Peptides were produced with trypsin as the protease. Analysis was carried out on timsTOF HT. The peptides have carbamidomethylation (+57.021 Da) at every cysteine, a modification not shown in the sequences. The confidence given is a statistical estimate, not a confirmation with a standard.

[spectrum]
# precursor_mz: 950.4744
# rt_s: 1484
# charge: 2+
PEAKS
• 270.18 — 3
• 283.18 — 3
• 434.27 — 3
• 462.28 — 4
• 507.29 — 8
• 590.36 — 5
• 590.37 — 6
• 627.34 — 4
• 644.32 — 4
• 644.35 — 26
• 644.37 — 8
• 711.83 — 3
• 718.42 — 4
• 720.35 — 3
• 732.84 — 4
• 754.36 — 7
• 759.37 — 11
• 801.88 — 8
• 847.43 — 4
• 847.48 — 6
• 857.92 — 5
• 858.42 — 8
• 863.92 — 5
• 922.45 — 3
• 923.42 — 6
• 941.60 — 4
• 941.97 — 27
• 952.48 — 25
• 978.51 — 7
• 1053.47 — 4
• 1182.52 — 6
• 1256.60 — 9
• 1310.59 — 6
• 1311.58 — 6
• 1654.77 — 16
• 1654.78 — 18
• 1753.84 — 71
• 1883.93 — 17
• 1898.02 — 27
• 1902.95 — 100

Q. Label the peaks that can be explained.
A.
507.29,y4
590.37,b5
644.35,y5
718.42,b6
754.36,b12++
759.37,y6
847.48,b7
857.92,y13++
858.42,y13++ iso1
922.45,y7
941.97,precursor-NH3++
978.51,b8
1053.47,y8
1182.52,y9
1256.60,b10
1310.59,y10
1311.58,y10 iso1
1654.77,b13
1753.84,b14

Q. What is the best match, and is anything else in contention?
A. GKLYKQEMYDHNFVK
Confidence in the match: confident

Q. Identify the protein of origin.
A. RHS repeat protein (D1632_15390, A0A3M7L862), residues 703 to 717.

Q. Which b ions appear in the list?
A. b5, b6, b7, b8, b10, b12, b13 and b14.